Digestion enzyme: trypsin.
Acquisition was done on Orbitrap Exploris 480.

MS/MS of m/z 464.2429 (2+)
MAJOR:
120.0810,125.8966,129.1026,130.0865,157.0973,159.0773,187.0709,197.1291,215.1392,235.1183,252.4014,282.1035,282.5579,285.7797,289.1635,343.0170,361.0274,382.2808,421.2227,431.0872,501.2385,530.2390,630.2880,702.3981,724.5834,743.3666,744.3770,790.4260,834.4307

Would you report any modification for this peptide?
No, there is none to report.

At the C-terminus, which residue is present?
Arginine (R).

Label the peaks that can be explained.
y2: 289.1635
y7: 790.4260
b2: 235.1183
b4: 421.2227
imm. F: 120.0810

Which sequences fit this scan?
1) HPSVAFNR, good, 95%

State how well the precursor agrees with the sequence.
The computed m/z is 464.2434; the error is therefore -1.1 ppm.

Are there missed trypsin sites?
Zero missed sites.

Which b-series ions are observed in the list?
b2 and b4.